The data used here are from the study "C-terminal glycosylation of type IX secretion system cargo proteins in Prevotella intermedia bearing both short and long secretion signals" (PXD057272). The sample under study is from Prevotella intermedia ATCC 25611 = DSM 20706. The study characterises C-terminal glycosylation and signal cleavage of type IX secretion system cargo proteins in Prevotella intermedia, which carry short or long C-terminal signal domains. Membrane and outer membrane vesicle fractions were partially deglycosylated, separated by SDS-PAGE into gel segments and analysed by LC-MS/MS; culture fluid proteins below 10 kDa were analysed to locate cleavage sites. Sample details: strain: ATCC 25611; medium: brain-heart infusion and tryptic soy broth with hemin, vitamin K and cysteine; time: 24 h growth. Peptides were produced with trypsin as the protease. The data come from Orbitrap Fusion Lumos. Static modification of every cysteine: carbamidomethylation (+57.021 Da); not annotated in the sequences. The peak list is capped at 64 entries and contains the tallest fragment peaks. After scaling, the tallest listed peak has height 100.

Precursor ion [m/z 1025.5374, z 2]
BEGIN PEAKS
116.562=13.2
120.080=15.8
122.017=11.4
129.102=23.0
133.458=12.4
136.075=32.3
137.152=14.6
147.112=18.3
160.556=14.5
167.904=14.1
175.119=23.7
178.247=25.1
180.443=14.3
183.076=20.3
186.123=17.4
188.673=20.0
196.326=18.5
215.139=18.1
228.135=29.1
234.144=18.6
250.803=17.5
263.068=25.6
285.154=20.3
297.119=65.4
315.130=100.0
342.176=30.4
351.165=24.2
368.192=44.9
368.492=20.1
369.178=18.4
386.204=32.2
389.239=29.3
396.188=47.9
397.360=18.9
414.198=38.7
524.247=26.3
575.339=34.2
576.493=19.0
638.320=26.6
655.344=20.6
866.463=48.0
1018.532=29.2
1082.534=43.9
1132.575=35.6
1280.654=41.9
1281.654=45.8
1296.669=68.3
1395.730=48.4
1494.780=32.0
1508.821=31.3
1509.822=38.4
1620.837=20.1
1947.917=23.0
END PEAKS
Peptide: EANVQLVTLTDYQSVVE(me)K [90%]
Formula: C90H148N22O32
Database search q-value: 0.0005
Labelled peaks:
m/z 147.11: y1 +K
m/z 389.24: y3 +VE(me)
m/z 575.34: y5 +SV
m/z 866.46: y7 +YQ
m/z 1082.53: y9 +TD
m/z 1296.67: y11 +TL
m/z 1395.73: y12 +V
m/z 1508.82: y13 +L
m/z 315.13: b3 +EAN
m/z 414.20: b4 +V
m/z 655.34: b6 +QL
m/z 129.10: y1-H2O
m/z 183.08: b2-H2O
m/z 297.12: b3-H2O
m/z 396.19: b4-H2O
m/z 524.25: b5-H2O
m/z 638.32: b6-NH3
m/z 386.20: a4
m/z 215.14: int(TL)
m/z 228.14: int(VQ)
m/z 285.15: int(ANV)
m/z 342.18: int(NVQ)
m/z 136.08: imm Y
m/z 1509.82: y13 iso1